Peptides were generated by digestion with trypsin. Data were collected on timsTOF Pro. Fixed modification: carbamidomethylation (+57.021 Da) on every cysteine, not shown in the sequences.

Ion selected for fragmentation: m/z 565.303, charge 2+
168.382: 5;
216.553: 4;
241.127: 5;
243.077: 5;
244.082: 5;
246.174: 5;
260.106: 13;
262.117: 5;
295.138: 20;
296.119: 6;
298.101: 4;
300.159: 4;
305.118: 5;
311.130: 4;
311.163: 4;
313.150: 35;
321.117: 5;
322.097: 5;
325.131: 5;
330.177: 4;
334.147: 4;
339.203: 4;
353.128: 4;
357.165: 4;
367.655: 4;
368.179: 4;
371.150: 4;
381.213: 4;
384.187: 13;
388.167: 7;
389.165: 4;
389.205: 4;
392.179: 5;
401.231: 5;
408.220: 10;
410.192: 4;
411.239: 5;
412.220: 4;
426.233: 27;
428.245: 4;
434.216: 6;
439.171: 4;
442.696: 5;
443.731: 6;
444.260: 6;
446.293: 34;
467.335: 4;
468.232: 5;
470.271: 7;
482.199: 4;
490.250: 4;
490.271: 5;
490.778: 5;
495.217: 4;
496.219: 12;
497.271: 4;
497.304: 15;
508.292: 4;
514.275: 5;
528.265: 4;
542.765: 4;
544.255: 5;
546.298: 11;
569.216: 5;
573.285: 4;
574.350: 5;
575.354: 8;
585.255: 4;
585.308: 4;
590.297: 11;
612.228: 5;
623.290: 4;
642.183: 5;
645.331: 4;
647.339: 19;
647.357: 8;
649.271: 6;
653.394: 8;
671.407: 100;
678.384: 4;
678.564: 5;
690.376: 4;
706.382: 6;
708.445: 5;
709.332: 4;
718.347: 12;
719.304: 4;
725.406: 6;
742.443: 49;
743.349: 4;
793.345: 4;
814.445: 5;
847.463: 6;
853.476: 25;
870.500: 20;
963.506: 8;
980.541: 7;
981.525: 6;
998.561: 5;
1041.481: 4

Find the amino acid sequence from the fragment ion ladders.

The precursor m/z of 565.303 at charge 2+ translates to a neutral mass of 1128.591 Da.

Here is the y series, read from the C-terminus and starting from water plus a proton (19.018):
y ion 446.293: +427.275 = a gap that this step does not resolve
y ion 574.350: +128.057 = Q
y ion 671.407: +97.057 = P
y ion 742.443: +71.036 = A
y ion 870.500: +128.057 = Q
y ion 998.561: +128.061 = Q
Mass difference, last y ion to MH+: 131.04 = M

For the b series, read from the N-terminus and start from a proton (1.007):
b2 260.106: +259.099 = a gap that may be C(+57.02) + V, or M + Q (this step gives no order)
b3 388.167: +128.061 = Q

The steps fix MQQAPQ(427.275 Da), where a mass stands for residues that they leave open.

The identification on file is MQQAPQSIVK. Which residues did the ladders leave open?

427.275 = SIVK (calculated 427.279)
Peptide mass: 1128.596 Da (calculated).

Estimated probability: 0.99
Fragment ions: {"b2-NH3+": 243.077, "b2+": 260.106, "internal PQS-H2O": 295.138, "internal PQS": 313.150, "internal APQS": 384.187, "b3+": 388.167, "internal PQSI": 426.233, "y4+": 446.293, "y9-H2O++": 490.778, "y5+": 574.350, "y6-H2O+": 653.394, "y6+": 671.407, "y7-NH3+": 725.406, "y7+": 742.443, "y8-NH3+": 853.476, "y8+": 870.500, "y9-H2O+": 980.541, "y9-NH3+": 981.525, "y9+": 998.561}